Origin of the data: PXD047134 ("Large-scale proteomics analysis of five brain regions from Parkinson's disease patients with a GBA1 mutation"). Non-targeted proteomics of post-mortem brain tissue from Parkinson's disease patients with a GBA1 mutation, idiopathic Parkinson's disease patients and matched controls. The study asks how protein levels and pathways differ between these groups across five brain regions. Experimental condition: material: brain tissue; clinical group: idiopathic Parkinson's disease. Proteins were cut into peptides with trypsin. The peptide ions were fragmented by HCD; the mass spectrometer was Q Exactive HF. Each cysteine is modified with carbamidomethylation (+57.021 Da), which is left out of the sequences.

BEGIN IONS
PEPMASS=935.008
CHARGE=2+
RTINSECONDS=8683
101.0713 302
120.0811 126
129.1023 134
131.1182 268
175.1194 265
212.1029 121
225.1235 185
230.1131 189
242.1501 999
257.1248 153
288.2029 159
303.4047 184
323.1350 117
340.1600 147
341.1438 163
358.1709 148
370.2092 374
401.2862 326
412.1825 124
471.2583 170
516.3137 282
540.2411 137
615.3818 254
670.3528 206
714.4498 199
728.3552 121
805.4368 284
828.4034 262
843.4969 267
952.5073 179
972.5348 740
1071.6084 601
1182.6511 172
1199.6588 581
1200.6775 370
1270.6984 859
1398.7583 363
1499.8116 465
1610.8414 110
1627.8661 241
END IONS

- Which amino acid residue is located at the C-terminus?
  It is arginine (R).

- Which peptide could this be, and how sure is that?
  {"LQQTQAQVEEVVDIIR": 0.99}

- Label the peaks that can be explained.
  242.1501 -> b2+, 1270.6984 -> y11+, 972.5348 -> y8+, 1071.6084 -> y9+, 1199.6588 -> y10+, 1499.8116 -> y13+, 370.2092 -> b3+, 1398.7583 -> y12+, 401.2862 -> y3+, 101.0713 -> imm Q, 805.4368 -> y14-H2O++, 516.3137 -> y4+, 843.4969 -> y7+, 175.1194 -> y1+, 615.3818 -> y5+, 1627.8661 -> y14+, 670.3528 -> b6+, 714.4498 -> y6+, 230.1131 -> internal QT, 225.1235 -> b2-NH3+, 471.2583 -> b4+, 288.2029 -> y2+, 257.1248 -> internal QQ, 358.1709 -> internal QQT, 340.1600 -> internal QQT-H2O, 212.1029 -> internal QT-H2O, 1610.8414 -> y14-NH3+

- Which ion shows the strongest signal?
  The ion at m/z 242.1501 is b2+, corresponding to the first 2 residues (LQ), charge 1+.

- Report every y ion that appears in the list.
  y1, y2, y3, y4, y5, y6, y7, y8, y9, y10, y11, y12, y13 and y14.

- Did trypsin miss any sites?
  No, none.

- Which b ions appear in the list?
  b2, b3, b4 and b6.